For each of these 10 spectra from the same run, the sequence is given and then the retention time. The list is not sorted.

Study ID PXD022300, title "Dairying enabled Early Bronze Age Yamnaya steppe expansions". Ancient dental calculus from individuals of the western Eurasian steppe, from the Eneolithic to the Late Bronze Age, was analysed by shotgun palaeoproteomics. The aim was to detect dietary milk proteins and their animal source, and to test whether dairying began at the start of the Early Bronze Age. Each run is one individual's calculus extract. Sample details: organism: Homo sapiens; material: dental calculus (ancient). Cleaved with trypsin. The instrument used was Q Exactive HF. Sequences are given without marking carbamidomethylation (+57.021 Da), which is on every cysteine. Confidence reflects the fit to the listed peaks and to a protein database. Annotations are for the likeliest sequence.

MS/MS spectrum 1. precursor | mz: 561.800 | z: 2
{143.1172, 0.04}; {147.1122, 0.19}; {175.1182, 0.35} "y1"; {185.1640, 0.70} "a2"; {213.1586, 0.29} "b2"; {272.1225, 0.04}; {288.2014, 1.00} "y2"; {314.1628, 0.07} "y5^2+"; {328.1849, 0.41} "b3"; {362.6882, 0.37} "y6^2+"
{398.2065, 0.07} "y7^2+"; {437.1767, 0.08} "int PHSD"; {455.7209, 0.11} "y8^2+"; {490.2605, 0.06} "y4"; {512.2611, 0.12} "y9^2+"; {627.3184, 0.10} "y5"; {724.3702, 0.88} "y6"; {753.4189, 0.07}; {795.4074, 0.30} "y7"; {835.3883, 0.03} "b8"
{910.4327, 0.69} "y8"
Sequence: VLDAPHSDLR, 0.99
RT (min): 19.5

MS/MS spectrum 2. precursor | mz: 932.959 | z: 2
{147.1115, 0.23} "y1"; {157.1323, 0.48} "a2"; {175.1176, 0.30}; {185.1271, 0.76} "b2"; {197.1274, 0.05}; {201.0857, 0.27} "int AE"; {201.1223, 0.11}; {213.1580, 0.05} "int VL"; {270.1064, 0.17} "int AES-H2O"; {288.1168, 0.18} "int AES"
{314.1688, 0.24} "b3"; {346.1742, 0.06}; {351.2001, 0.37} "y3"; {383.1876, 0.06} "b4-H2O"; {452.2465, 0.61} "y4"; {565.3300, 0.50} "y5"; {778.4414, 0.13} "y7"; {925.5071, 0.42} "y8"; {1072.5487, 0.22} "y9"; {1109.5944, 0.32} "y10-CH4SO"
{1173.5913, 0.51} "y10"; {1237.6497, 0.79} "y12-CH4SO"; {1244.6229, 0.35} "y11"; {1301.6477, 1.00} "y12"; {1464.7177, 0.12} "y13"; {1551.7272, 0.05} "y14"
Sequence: IAESYGATM(+15.99)FNVLTGFK, 0.99
RT (min): 63.2

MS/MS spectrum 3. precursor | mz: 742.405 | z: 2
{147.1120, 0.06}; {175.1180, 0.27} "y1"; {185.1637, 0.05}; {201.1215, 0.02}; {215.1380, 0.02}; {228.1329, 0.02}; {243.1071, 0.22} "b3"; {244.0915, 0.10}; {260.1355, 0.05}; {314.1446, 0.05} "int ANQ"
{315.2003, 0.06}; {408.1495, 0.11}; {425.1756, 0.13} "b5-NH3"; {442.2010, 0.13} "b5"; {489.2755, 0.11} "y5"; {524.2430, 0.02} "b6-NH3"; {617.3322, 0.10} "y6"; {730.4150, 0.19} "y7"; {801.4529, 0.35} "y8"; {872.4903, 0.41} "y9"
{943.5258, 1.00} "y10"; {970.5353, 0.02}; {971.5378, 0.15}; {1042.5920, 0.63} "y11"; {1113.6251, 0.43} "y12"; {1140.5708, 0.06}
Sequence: GANQAVAAALQGASVR, 0.99
RT (min): 40.9

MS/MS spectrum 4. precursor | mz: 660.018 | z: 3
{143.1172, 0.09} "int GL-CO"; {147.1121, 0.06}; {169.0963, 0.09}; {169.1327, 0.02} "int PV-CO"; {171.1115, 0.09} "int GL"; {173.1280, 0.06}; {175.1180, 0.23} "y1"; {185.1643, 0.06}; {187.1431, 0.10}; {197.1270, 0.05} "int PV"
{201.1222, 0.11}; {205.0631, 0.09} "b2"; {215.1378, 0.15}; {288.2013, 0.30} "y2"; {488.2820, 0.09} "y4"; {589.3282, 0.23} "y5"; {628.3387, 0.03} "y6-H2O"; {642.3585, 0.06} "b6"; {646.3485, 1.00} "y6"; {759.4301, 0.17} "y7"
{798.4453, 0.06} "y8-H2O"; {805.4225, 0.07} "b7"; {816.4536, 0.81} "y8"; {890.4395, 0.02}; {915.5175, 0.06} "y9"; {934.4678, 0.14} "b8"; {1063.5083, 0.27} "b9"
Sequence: GM(+15.99)LKPVYEEVGLGTAEIR, 0.99
RT (min): 49.6

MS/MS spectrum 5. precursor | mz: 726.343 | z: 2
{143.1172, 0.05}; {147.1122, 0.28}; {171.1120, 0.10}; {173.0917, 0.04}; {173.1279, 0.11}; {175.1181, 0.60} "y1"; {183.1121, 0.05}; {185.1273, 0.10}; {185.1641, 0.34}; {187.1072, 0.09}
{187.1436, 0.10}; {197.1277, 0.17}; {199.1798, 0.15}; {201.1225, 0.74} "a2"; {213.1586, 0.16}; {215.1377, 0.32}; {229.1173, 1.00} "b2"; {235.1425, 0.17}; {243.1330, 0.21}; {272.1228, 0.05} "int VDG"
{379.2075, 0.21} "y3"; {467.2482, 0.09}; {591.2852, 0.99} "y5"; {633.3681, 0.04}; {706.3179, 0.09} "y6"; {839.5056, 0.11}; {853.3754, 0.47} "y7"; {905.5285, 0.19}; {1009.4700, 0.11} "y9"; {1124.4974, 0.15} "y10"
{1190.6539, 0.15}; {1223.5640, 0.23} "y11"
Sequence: VEVDGVFDPDGFR, 0.99
RT (min): 54.7

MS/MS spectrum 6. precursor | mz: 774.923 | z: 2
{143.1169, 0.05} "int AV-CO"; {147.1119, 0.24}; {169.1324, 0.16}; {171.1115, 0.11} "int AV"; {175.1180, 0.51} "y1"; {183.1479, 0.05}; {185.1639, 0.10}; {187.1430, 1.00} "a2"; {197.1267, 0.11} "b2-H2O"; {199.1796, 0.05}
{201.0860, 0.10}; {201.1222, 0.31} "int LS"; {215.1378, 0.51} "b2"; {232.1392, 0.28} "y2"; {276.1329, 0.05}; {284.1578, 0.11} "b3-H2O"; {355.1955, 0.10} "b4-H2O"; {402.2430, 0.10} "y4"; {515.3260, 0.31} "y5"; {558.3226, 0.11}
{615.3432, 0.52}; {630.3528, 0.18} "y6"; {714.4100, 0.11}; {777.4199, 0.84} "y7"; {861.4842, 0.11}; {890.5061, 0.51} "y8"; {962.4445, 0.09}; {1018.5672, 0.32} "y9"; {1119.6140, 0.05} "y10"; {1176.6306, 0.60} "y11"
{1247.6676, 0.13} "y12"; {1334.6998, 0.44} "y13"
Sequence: TLSAGTQIFDLAVGR, 0.99
RT (min): 64.2

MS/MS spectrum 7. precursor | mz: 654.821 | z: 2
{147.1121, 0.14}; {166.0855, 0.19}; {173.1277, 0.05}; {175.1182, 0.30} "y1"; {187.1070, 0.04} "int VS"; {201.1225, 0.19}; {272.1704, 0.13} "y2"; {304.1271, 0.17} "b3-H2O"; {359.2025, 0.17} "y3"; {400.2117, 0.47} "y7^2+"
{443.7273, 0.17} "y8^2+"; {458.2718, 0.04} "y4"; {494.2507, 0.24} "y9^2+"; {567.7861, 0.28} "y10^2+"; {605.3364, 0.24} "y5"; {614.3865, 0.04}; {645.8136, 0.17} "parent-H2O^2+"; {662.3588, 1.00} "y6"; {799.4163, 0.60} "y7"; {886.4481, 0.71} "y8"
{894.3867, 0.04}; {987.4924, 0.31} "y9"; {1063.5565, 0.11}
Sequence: SSFTSHGFVSPR, 0.99
RT (min): 25.4

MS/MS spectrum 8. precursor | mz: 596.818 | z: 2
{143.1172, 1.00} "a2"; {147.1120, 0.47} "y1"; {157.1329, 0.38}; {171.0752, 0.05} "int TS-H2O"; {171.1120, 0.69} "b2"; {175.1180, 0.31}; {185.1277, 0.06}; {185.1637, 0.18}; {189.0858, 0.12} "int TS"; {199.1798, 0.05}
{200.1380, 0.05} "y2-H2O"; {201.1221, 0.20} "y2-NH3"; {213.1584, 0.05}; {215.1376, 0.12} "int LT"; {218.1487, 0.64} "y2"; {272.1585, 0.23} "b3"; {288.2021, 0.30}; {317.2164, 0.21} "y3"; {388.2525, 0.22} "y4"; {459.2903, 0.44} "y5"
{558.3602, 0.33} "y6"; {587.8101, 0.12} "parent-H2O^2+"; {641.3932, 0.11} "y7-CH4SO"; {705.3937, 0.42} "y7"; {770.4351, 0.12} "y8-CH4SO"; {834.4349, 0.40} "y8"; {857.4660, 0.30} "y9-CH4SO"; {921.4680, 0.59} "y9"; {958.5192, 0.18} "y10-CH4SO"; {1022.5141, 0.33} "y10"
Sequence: GLTSEM(+15.99)VAAVAK, 0.99
RT (min): 26.2

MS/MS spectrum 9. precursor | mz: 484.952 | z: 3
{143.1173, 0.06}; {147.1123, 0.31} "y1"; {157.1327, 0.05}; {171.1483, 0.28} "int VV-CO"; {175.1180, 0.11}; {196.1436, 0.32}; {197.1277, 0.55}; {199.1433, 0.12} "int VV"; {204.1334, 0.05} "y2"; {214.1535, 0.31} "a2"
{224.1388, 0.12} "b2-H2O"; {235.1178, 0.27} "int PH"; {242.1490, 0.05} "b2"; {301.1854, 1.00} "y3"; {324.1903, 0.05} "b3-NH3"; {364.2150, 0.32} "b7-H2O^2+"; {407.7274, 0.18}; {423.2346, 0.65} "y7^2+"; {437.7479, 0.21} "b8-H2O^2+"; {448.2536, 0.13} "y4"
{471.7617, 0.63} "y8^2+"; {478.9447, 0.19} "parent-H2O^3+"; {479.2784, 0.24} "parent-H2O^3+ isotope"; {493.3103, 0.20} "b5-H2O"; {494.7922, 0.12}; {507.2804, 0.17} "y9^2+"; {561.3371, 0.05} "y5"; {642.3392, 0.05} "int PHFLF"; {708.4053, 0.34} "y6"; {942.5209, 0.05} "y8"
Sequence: QIVVAPHFLFPGK, 0.99
RT (min): 59.4

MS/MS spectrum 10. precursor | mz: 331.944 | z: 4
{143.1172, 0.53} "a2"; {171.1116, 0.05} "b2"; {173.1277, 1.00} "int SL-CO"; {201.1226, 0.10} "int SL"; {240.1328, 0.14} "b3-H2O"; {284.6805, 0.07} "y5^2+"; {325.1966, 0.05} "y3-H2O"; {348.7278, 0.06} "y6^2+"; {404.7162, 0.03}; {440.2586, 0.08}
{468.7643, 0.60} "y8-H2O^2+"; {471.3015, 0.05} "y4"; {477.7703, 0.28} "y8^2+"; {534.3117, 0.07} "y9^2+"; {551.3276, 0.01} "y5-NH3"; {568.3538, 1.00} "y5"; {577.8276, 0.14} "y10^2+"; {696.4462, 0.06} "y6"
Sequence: AVSLEEKPKAPR, 0.99
RT (min): 14.7